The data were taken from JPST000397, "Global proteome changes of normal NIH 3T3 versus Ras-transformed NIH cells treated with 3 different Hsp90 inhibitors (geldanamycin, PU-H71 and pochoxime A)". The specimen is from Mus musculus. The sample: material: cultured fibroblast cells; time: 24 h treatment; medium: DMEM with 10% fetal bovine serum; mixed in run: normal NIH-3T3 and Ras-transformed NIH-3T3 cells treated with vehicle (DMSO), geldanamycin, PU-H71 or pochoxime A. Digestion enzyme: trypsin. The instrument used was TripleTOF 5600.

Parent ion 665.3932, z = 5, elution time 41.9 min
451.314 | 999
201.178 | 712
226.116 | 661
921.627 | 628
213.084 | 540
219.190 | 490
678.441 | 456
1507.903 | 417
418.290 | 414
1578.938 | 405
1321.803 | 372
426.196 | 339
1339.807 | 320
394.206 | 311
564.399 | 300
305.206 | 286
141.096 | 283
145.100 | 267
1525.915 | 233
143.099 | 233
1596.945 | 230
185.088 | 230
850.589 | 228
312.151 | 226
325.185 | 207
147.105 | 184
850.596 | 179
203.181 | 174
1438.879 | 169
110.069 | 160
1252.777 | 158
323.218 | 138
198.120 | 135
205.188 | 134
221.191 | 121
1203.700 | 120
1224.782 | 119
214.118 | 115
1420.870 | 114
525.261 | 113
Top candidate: [+304.2054]-IK[+304.2054]APSFSVSAPQVSIPDVNVNLK[+304.2054] [near certain]
Chemical formula: C130[13C]21H252N37[15N]3O42
Mass error: -4.0 ppm
Intensity explained: 66%
Backbone bonds with an ion: 11 of 22
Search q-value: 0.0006
Source protein: AHNAK nucleoprotein (Ahnak, E9Q616)
Position in protein: 4962-4984
Fragment assignments:
198.120,int(PQ-CO)
213.084,int(PD)
214.118,int(VN)
226.116,int(PQ)
312.151,int(PDV)
325.185,int(PQV)
418.290,b1
426.196,int(PDVN)
451.314,y1
525.261,int(PDVNV)
564.399,y2
678.441,y3
850.596,b2
921.627,b3
1224.782,a6
1252.777,b6
1321.803,b7-H2O
1339.807,b7
1420.870,b8-H2O
1438.879,b8
1507.903,b9-H2O
1525.915,b9
1578.938,b10-H2O
1596.945,b10